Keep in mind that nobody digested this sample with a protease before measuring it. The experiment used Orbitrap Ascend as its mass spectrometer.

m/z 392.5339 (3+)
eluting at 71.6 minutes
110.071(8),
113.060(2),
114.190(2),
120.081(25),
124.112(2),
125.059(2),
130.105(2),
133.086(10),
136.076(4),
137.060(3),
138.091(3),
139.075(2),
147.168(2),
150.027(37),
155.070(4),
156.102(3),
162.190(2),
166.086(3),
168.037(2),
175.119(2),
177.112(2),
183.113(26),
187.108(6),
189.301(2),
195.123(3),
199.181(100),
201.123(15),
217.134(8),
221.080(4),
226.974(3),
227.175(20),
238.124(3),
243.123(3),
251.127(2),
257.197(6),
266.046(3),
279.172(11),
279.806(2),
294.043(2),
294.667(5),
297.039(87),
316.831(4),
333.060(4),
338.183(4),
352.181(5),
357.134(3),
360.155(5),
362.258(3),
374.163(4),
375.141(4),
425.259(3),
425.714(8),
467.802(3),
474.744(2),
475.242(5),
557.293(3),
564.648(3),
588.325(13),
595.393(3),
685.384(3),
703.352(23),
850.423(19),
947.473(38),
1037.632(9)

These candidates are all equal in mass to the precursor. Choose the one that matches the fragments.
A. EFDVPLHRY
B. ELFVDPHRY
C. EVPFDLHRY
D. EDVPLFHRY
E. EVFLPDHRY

C

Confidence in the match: 99%
Assigned peaks: 110.071 = immonium H; 120.081 = immonium F; 136.076 = immonium Y; 201.123 = a2; 238.124 = y3^2; 294.667 = y4^2; 338.183 = y2; 352.181 = y5^2; 360.155 = internal-PFD; 425.714 = y6^2; 475.242 = y3; 588.325 = y4; 703.352 = y5; 850.423 = y6; 947.473 = y7